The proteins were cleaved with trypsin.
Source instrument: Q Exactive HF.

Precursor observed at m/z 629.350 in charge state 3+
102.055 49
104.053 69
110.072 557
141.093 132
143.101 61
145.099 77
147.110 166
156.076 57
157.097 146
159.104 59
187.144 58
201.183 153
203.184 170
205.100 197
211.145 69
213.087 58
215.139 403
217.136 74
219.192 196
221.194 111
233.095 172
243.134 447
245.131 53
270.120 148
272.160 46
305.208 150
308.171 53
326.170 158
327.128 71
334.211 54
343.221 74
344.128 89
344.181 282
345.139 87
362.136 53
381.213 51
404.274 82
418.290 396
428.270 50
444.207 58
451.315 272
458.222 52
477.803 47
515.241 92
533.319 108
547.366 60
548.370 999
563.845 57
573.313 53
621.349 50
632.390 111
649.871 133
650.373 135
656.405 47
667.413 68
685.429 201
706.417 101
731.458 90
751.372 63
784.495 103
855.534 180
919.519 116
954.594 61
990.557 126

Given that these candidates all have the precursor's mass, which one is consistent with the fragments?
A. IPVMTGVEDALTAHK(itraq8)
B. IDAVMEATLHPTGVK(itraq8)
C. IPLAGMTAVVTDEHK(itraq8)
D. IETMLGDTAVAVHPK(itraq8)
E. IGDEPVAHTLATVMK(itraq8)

D, namely IETMLGDTAVAVHPK(itraq8). The b and y ions that match come to 2 for A, 1 for B, 2 for C, 14 for D and 1 for E.

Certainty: 99%
Explained peaks: y2 = 548.370, H immonium = 110.072, b2 = 243.134, a2 = 215.139, b3 = 344.181, y1 = 451.315, y3 = 685.429, int. TM-CO = 205.100, y5 = 855.534, int. TM = 233.095, b3-H2O = 326.170, y10++ isotope = 650.373, y10++ = 649.871, y4 = 784.495, y11++ = 706.417, int. ETM-H2O = 344.128, int. GDTA = 345.139, y3++ = 343.221, int. ML-CO = 217.136, M immonium = 104.053, y3-H2O = 667.413, y6 = 954.594, y8++ = 563.845, int. AVH = 308.171, int. ETM = 362.136, int. ML = 245.131, y5++ = 428.270, E immonium = 102.055, y6++ = 477.803, int. TAV = 272.160